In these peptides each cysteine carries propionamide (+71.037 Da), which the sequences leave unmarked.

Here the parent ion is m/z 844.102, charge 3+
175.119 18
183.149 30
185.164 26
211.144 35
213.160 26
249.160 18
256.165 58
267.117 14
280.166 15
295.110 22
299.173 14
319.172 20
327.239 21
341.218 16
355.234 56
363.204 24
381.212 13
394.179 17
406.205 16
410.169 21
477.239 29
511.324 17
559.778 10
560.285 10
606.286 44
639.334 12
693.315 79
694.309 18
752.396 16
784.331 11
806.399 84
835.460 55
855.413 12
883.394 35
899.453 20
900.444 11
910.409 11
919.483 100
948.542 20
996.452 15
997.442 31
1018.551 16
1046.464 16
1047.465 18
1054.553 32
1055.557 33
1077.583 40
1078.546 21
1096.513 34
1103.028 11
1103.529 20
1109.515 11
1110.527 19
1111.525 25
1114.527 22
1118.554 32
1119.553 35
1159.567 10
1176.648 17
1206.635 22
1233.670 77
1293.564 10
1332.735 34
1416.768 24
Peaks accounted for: 175.12 = y1; 319.17 = y3; 406.21 = y4; 477.24 = y5; 606.29 = y6; 693.32 = y7; 806.40 = y8; 919.48 = y9; 1018.55 = y10; 1206.64 = y12; 1416.77 = y14; 295.11 = b2; 394.18 = b3; 1114.53 = b10; 910.41 = b8-H2O; 997.44 = b9-H2O; 1096.51 = b10-H2O; 267.12 = a2
Proposed peptide: YMVFQTTGSVPISTVIISEASGSR
Assignment confidence: 0.99
Mods: none | Molecular formula: C111H180N28O37S | Calculated mass: 2529.2785 Da | Intensity explained: 35% | Bond coverage: 13 of 23 | Protein match: Ketohexokinase (Fructokinase) (KHK, Q0II75) | Species: Bos taurus | Residues the ladder does not order: Y1-M2, F4-V10, P11-I12, S13-T14, G22-S23

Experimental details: The sample under study is from Bos taurus. Experimental condition: strain: German Holstein; material: kidney cortex and medulla; medium: total mixed ration, 15% crude protein. Protein digestion was performed with trypsin. Instrument: Q Exactive HF.